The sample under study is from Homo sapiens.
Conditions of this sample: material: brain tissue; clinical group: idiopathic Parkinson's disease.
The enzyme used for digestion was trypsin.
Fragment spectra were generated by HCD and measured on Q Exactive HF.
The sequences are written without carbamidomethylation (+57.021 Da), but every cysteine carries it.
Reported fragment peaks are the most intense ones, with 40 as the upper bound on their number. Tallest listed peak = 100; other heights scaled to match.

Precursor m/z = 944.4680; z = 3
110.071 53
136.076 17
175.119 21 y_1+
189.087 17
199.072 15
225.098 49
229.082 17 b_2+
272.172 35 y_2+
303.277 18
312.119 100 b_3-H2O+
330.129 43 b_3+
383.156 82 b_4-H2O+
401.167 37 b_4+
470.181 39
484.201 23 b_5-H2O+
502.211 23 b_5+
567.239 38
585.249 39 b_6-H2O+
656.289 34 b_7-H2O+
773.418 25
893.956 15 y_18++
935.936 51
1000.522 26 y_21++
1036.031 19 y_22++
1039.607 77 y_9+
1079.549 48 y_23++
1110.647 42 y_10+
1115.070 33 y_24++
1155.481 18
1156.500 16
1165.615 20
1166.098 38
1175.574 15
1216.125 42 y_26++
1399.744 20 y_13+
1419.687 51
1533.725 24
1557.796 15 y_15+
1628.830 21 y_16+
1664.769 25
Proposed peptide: [Acetyl]-ADTATTASAAAASAASASSDAPPFQLGKPR
How sure: 0.99
Modified residues: acetylation on the N-terminus | Molecular formula: C119H191N35O45 | Theoretical neutral mass: 2830.3733 Da | Precursor error: +3.1 ppm | Matched intensity: 61% | Backbone bonds with an ion: 16 of 29 | Source protein: Sideroflexin-5 (SFXN5, Q8TD22) | Organism: Homo sapiens | Measured neutral mass: 2830.382 Da
Apparently also in the isolation window: HSMNPFCEIAVEEAVR [z=2] - 225.098 b_2+; 470.181 b_4+; 567.239 b_5+; 773.418 y_7+; 1175.574 y_10+; 1419.687 y_12+; 1664.769 y_14+